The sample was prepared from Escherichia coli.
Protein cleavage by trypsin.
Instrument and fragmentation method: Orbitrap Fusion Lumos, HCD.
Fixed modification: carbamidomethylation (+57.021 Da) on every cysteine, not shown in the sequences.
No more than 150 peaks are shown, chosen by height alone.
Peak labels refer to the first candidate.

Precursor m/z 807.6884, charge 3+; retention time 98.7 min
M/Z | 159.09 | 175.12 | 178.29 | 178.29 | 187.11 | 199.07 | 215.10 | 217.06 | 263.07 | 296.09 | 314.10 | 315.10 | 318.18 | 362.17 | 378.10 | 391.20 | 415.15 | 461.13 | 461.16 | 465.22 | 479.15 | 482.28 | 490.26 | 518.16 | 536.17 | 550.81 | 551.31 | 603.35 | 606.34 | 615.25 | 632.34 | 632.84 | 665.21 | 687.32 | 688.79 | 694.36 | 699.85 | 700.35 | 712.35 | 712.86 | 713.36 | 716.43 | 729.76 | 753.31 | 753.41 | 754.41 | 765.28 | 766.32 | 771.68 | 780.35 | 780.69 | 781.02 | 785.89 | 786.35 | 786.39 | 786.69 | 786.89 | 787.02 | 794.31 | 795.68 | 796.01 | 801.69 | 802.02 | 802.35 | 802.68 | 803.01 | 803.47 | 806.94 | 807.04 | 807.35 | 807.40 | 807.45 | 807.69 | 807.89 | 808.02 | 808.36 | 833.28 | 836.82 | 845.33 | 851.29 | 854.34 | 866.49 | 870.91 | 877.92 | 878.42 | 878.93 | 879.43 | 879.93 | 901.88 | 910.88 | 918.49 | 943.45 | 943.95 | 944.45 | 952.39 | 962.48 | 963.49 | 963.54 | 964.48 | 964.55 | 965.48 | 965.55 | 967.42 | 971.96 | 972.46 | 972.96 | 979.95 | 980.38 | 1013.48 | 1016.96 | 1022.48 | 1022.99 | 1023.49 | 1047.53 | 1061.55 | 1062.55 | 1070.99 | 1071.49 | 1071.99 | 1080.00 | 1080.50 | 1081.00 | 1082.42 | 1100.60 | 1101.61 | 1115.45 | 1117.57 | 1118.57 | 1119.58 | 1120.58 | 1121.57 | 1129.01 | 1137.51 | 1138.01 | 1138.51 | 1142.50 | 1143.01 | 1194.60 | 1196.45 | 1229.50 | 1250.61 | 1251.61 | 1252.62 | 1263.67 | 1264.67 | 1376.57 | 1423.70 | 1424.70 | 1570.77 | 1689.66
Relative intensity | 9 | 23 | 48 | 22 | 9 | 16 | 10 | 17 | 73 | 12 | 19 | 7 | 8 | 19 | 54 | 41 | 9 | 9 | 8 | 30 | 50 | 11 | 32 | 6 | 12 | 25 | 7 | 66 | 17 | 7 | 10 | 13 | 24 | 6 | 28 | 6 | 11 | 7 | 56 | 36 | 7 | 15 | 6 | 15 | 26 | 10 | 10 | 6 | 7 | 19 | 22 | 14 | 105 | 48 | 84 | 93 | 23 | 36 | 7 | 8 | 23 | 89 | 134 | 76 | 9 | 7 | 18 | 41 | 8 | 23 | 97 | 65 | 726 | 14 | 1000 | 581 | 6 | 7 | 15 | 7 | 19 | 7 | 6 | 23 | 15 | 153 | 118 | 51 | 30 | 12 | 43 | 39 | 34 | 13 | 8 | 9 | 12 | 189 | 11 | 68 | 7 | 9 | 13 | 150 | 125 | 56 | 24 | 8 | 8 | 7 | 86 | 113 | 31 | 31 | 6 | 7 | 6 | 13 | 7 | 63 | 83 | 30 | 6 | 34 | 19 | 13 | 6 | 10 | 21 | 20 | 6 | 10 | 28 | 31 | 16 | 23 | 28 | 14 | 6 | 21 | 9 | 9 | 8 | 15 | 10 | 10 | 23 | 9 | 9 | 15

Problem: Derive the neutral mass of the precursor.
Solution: 2420.043 Da, found by subtracting 1.00728 from the m/z and multiplying the difference by 3.

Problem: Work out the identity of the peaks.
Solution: imm(W) = 159.09; y1 = 175.12; b2-CH4SO = 199.07; b2 = 263.07; b3-CH4SO = 314.10; b3-CH4SO+i = 315.10; internal LFG = 318.18; b3 = 378.10; b4-CH4SO = 415.15; b4-H2O = 461.13; internal CYH = 461.16; b4 = 479.15; y8^2 = 482.28; b5-H2O = 518.16; b5 = 536.17; y9^2 = 550.81; y9^2+i = 551.31; y5 = 606.34; y10^2 = 632.34; y10^2+i = 632.84; b6 = 665.21; y11^2 = 712.35; y11^2+i = 712.86; y11^2+2i = 713.36; b11^2 = 729.76; y6 = 753.41; y6+i = 754.41; y12^2 = 785.89; parent-CH4SO^3 = 786.35; y12^2+i = 786.39; parent-CH4SO^3+i = 786.69; y12^2+2i = 786.89; parent-CH4SO^3+2i = 787.02; parent-H2O^3 = 801.69; parent-H2O^3+i = 802.02; parent-H2O^3+2i = 802.35; parent-H2O^3+3i = 802.68; parent^3 = 807.69; parent^3+i = 808.02; parent^3+2i = 808.36; b7-H2O = 833.28; b7 = 851.29; y7 = 866.49; y13^2 = 878.93; y13^2+i = 879.43; y13^2+2i = 879.93; y14^2 = 943.45; y14^2+i = 943.95; y14^2+2i = 944.45; y8 = 963.54; y8+i = 964.55; y8+2i = 965.55; y15^2 = 971.96; y15^2+i = 972.46; y15^2+2i = 972.96; y16-H2O^2 = 1013.48; y16^2 = 1022.48; y16^2+i = 1022.99; y16^2+2i = 1023.49; y17-H2O^2 = 1070.99; y17-NH3^2 = 1071.49; y17-NH3^2+i = 1071.99; y17^2 = 1080.00; y17^2+i = 1080.50; y17^2+2i = 1081.00; y9 = 1100.60; y9+i = 1101.61; b18-NH3^2 = 1115.45; y18-NH3^2 = 1129.01; y18^2 = 1137.51; y18^2+i = 1138.01; y18^2+2i = 1138.51; y10 = 1263.67; y10+i = 1264.67; y11 = 1423.70; y11+i = 1424.70; y12 = 1570.77

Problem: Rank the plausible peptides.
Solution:
1) M[+15.9949]DDTGEWFCYHPLFGNFLR, 99%

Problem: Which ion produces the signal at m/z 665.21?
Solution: What appears at m/z 665.21 is b6, namely the first 6 residues (MDDTGE), charge 1+.

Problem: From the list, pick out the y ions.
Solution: y1, y5, y6, y7, y8, y9, y10, y11, y12, y13, y14, y15, y16, y17 and y18.